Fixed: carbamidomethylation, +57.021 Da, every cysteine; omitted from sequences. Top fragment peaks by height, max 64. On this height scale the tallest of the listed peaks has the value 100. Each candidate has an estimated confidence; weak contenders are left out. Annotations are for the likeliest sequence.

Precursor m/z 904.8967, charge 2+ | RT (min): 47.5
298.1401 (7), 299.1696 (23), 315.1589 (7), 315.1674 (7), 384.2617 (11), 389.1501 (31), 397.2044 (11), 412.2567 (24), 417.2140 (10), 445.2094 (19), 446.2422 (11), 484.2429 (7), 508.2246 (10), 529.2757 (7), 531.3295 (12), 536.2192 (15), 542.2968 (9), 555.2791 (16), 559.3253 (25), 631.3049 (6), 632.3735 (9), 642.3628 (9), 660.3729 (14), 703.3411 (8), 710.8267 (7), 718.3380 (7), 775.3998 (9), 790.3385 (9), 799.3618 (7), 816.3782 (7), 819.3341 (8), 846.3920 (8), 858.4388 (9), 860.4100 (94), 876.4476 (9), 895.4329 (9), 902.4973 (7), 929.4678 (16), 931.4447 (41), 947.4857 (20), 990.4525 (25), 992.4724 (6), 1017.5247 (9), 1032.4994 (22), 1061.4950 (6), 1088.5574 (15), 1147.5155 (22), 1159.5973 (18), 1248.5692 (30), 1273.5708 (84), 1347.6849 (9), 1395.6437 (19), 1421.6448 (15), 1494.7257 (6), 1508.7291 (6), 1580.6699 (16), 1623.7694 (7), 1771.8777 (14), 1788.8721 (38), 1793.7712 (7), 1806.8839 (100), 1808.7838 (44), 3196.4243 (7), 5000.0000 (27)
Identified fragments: b3 at 389.1501, y3 at 397.2044, y4 at 484.2429, a4 at 508.2246, b4 at 536.2192, y5 at 555.2791, y13++ at 710.8267, y6 at 718.3380, b7 at 819.3341, y7 at 846.3920, y9 at 990.4525, y10 at 1061.4950, y12 at 1273.5708, y14 at 1580.6699, precursor at 1808.7838
Rank 1: IDCFPDAGSQYASYSK
Certainty: high
Alternatives: none found
PTMs: only the fixed ones | Calculated monoisotopic mass: 1807.7723 Da | Precursor error: +3.6 ppm | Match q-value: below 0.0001 | Neutral mass: 1807.779 Da | Residues whose order the peaks leave open: I1-D2, P5-D6, G8-S9, Y14-K16

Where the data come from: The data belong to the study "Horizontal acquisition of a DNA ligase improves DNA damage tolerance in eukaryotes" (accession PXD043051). Taxon: Adineta vaga. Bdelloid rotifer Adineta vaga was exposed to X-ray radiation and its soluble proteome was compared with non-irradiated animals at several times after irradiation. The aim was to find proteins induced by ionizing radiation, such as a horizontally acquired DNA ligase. Sample details: material: whole animal soluble protein extract. The enzyme used for digestion was trypsin. Measurements were performed with timsTOF Pro as the instrument.